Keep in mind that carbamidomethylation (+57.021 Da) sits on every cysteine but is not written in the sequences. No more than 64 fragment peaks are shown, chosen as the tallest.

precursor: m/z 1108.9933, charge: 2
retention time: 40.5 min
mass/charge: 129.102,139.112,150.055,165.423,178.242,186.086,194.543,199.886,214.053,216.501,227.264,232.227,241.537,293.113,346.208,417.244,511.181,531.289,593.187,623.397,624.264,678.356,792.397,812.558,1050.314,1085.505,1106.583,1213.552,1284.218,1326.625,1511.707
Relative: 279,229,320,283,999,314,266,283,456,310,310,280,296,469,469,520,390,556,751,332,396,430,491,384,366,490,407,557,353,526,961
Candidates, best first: {"TM[+15.9949]DGGDIGQLEYENFNAAGAK": 0.90}
Molecular formula: C93H141N25O36S
Theoretical neutral mass: 2215.9692 Da
Share of listed intensity explained: 41%
Backbone bonds with an ion: 9 of 20
Measured neutral mass: 2215.972 Da
Specificity: one end was not made by the enzyme
Peak labels: 1511.707 is y14; 593.187 is b6; 1213.552 is y11; 531.289 is y6; 1326.625 is y12; 417.244 is y5; 792.397 is y8; 346.208 is y4; 678.356 is y7; 129.102 is y1-H2O

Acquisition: Species of origin: Prevotella intermedia ATCC 25611 = DSM 20706. Conditions of this sample: strain: ATCC 25611; medium: brain-heart infusion and tryptic soy broth with hemin, vitamin K and cysteine; time: 24 h growth. The protease here was trypsin. Instrument for these spectra: Orbitrap Fusion Lumos.